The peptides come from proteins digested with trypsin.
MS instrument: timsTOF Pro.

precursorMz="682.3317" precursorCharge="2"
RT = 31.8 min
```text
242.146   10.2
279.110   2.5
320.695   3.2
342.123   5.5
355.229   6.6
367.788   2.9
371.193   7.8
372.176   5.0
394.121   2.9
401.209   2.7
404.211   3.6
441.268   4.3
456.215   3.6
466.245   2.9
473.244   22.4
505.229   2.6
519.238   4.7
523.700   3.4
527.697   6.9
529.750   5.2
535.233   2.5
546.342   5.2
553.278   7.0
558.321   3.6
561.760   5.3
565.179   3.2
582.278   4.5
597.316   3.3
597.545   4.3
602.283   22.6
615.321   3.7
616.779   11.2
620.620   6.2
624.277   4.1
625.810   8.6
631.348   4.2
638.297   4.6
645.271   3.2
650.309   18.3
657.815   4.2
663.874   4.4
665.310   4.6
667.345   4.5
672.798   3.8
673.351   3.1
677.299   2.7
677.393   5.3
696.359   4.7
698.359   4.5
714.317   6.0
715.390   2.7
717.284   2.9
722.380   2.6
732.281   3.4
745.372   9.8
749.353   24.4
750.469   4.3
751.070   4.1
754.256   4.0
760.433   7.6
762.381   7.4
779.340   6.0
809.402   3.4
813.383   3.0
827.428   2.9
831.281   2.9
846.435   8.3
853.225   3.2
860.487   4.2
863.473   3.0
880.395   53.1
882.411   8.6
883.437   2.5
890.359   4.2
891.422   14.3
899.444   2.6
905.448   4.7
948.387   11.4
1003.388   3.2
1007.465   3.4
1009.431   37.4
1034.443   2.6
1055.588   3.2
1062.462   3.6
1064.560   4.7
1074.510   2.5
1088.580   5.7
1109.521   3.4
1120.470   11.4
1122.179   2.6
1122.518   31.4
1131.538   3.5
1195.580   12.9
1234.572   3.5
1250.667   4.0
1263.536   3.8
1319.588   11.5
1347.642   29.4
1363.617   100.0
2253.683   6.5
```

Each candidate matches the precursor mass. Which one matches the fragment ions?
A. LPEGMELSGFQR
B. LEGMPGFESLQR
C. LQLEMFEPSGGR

Result: C, LQLEMFEPSGGR.

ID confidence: 99%
Ion assignments:
y5 473.244
y6 602.283
y7 749.353
y8 880.395
y9 1009.431
y9++ 505.229
y10 1122.518
y10++ 561.760
b2 242.146
b3 355.229
b5 615.321
b6 762.381
b7 891.422
y5-NH3 456.215
y11-H2O++ 616.779
b5-H2O 597.316
internal QLE 371.193